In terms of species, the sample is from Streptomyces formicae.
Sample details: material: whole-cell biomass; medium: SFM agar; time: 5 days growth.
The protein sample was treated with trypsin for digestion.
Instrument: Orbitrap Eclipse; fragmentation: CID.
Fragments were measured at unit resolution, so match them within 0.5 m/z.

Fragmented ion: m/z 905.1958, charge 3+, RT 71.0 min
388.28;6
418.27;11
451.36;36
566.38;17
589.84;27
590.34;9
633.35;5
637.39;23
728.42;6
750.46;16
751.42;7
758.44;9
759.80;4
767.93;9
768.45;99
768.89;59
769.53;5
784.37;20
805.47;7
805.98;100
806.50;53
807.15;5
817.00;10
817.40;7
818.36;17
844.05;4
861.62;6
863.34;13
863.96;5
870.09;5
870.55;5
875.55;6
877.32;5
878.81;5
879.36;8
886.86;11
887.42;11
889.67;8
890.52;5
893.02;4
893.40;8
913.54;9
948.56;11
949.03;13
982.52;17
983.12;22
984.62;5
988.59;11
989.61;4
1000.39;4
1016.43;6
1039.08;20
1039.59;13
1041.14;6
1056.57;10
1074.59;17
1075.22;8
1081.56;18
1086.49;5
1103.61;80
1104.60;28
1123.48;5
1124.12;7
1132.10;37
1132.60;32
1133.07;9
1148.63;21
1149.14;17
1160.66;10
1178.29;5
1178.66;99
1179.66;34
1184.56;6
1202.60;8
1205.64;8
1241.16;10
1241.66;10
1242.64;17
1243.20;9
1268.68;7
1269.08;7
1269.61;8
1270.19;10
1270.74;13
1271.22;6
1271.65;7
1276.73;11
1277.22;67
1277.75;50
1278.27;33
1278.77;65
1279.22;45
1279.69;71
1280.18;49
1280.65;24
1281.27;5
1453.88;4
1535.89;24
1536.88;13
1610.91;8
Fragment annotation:
  451.36 y1
  566.38 y2
  637.39 y3
  750.46 y4
  913.54 y5
  984.62 y6
  1081.56 y7
  1178.66 y8
  589.84 y8++
  1610.91 y9
  805.98 y9++
  949.03 y12++
  1041.14 y14++
  1148.63 y16++
  418.27 b1
  633.35 b3
  818.36 b5
  875.55 b6
  988.59 b7
  1103.61 b8
  1535.89 b9
  768.45 b9++
  817.00 b10++
  982.52 b13++
  1039.08 b14++
  1074.59 b15++
  1132.10 b16++
  1160.66 y8-H2O
  751.42 y4 13C
  989.61 b7 13C
  1104.60 b8 13C
  1179.66 y8 13C
  1536.88 b9 13C
Best candidate: (+304.21)-ITNGQGLDK(+304.21)PPAYLADK(+304.21)
How sure: 0.99
Mods: a TMTpro tag on the N-terminus, a TMTpro tag on K9 and a TMTpro tag on K17; Precursor error: +0.9 ppm; Share of listed intensity explained: 46%; Backbone bonds with an ion: 14 of 16; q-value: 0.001; From protein: Iron(III) dicitrate transport system, periplasmic iron-binding protein FecB (KY5_3421, A0A291Q9R6); Protein positions: 94-110; Measured neutral mass: 2712.566 Da; Termini: one end was not made by the enzyme